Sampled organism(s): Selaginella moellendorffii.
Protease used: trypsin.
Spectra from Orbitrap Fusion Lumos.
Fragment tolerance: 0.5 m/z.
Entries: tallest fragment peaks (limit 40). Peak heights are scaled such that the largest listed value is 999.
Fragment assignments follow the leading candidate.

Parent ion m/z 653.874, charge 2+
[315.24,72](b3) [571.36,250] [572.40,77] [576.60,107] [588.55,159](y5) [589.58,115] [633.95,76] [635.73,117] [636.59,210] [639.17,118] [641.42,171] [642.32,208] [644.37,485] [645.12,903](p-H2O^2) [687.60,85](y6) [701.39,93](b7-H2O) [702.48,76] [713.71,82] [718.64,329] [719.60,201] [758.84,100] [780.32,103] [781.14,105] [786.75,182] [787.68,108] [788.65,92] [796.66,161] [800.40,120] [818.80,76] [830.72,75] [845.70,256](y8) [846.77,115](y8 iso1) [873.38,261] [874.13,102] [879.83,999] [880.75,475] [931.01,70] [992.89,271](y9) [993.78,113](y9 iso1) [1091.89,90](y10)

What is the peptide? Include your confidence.
TNVFGTVSLIQK
Conf.: 99%
Runners-up: nothing close

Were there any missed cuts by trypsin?
No site was missed.

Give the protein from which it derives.
Ketoreductase domain-containing protein (SELMODRAFT_227210, D8QNF9), residues 117 to 128 (shared; other genes: 1).

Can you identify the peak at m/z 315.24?
m/z 315.24 is due to b3, that is, the first 3 residues (TNV), charge 1+.

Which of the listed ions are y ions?
y5, y6, y8, y9 and y10.